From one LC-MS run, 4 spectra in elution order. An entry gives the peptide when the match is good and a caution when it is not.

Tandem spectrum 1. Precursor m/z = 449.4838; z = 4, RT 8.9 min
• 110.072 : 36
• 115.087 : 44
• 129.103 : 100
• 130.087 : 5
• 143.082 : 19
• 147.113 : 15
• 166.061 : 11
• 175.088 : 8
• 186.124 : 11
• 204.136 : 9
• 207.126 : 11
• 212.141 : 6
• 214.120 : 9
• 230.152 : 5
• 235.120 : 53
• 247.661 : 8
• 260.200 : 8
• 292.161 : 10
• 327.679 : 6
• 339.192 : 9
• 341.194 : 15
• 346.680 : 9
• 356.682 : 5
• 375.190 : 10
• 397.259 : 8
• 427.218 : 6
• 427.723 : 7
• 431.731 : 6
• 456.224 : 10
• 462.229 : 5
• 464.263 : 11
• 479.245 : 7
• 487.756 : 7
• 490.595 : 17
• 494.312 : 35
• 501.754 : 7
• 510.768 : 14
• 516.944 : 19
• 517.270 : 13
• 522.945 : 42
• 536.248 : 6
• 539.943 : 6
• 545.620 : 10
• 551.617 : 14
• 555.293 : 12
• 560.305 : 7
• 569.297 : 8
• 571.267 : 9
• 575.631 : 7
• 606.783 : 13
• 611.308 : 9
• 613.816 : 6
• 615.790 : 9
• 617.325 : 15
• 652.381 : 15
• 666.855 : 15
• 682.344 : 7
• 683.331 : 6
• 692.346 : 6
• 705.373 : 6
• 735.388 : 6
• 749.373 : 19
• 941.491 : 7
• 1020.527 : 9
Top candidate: AAGYRPHTSW[Oxidation]SAPHIK
Match probability: 70%
Close rivals: something unlisted (30%)
Annotated peaks: 129.103: y1-H2O | 115.087: a2 | 110.072: imm(H) | 494.312: y4 | 143.082: b2 | 652.381: y6 | 147.113: y1 | 551.617: y14+++ | 606.783: b11-H2O++ | 615.790: b11++ | 260.200: y2 | 397.259: y3 | 247.661: y4++ | 941.491: y8 | 427.723: b8++ | 130.087: y1-NH3 | 462.229: b9-H2O++

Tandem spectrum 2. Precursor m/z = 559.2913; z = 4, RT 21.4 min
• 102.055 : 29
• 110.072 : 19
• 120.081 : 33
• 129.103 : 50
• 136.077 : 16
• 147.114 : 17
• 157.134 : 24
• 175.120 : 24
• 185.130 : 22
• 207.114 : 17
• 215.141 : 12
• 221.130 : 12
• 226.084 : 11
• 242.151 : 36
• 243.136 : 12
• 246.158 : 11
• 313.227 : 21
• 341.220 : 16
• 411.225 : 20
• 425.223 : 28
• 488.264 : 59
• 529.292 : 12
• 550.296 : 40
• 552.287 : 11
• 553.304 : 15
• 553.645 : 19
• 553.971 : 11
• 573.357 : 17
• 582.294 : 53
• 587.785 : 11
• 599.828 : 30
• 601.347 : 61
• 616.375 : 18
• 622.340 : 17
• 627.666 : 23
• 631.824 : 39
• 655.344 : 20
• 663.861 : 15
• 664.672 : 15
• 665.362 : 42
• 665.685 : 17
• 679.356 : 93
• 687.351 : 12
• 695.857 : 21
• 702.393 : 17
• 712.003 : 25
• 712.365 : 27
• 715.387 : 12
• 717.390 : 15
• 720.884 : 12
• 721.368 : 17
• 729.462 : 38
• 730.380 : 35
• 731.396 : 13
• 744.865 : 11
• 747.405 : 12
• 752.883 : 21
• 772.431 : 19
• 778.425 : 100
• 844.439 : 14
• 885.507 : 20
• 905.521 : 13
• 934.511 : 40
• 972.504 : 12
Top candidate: RW[Dioxidation]LLENQVNRPAFNAM[Oxidation]AR
Match probability: 35%
Close rivals: something unlisted (65%)
Annotated peaks: 601.347: b4 | 488.264: b3 | 582.294: y10++ | 550.296: y10-CH4SO++ | 631.824: y11++ | 730.380: b5 | 120.081: imm(F) | 599.828: y11-CH4SO++ | 102.055: imm(E) | 175.120: y1 | 695.857: y12++ | 752.883: y13++ | 702.393: a5 | 573.357: a4 | 663.861: y12-CH4SO++ | 844.439: b6 | 972.504: b7 | 687.351: b17+++ | 720.884: y13-CH4SO++ | 246.158: y2

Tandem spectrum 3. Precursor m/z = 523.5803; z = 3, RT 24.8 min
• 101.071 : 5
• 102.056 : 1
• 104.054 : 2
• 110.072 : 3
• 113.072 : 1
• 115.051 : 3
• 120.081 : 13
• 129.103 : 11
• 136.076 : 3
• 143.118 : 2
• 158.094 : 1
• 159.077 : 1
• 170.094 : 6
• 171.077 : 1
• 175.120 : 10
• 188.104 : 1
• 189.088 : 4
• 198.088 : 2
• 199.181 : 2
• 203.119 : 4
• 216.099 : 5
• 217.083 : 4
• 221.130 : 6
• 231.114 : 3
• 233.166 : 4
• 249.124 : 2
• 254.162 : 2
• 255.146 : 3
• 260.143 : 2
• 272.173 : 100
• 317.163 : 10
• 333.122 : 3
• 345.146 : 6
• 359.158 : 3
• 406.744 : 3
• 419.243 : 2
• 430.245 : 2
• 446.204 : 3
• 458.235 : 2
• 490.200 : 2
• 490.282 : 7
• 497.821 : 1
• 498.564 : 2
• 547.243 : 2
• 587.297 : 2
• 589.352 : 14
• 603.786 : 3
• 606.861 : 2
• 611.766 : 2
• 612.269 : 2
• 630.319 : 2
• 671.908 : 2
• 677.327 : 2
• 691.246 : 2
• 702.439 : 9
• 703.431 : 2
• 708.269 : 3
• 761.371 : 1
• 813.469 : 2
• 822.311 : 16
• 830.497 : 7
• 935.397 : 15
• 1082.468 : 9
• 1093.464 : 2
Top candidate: GGTFINW[Dioxidation]MKDDPR
Match probability: 80%
Close rivals: GGTFINWM[Dioxidation]KDDPR (5%)
These differ only in where the modification sits.
Species: Acididesulfobacillus acetoxydans
Annotated peaks under the best match: 272.173: y2 | 120.081: imm(F) | 175.120: y1 | 221.130: internal TF-CO | 216.099: b3 | 359.158: internal KDD | 446.204: internal INW[Dioxidation] | 255.146: y2-NH3 | 333.122: internal NW[Dioxidation] | 115.051: b2 | 603.786: y9++ | 231.114: internal TF-H2O | 630.319: y5 | 260.143: internal MK | 490.200: internal MKDD | 547.243: y8++ | 254.162: y2-H2O | 249.124: internal TF | 198.088: b3-H2O | 104.054: imm(M) | 677.327: y10++ | 188.104: a3 | 158.094: y1-NH3 | 761.371: y6 | 159.077: internal GT

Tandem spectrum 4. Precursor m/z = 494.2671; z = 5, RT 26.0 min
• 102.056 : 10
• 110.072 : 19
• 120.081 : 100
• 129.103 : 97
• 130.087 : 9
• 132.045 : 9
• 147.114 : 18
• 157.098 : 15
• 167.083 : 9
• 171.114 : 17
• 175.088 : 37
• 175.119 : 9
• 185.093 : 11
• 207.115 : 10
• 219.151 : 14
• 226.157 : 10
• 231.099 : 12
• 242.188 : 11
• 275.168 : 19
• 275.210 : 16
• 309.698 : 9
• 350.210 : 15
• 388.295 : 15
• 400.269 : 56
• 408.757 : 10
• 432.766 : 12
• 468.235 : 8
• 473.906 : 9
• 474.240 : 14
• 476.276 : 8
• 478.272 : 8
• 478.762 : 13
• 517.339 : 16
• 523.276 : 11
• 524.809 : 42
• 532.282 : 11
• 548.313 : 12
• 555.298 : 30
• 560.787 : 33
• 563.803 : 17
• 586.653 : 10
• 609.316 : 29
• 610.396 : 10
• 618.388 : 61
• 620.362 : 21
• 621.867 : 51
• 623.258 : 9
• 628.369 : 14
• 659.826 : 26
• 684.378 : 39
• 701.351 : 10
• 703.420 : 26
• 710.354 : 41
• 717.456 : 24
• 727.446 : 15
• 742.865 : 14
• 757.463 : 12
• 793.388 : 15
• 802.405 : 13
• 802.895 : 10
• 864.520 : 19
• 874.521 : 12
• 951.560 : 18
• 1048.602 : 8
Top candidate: TPKLDELEHGPW[Oxidation]PSFVTEIKK
Match probability: 75%
Close rivals: something unlisted (25%)
Annotated peaks: 120.081: imm(F) | 129.103: y1-H2O | 618.388: y5 | 524.809: y9++ | 710.354: b12++ | 560.787: b10++ | 609.316: b11++ | 717.456: y6 | 110.072: imm(H) | 864.520: y7 | 951.560: y8 | 147.114: y1 | 171.114: a2 | 517.339: y4 | 275.210: y2 | 793.388: b14-H2O++ | 350.210: y9+++ | 157.098: internal PS-CO | 388.295: y3 | 474.240: b12+++ isotope | 802.405: b14++ | 231.099: internal TE | 432.766: y7++ | 523.276: b9-H2O++ | 532.282: b9++ | 185.093: internal PS | 242.188: internal KL | 226.157: internal PK | 701.351: b12-H2O++ | 102.056: imm(E) | 309.698: y5++ | 473.906: b12+++ | 130.087: y1-NH3 | 167.083: internal PS-H2O | 1048.602: y9

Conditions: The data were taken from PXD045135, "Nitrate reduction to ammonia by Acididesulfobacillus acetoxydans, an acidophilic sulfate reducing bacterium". The sample analysed here came from Acididesulfobacillus acetoxydans. Experimental condition: strain: DSM 29876; material: cells; medium: anoxic basal medium with glycerol and yeast extract; time: mid-exponential phase; treatment: sulfate as electron acceptor (20 mM sulfate). Peptides were generated by digestion with trypsin. Mass spectrometer: Orbitrap Exploris 480. Fragmentation method: HCD.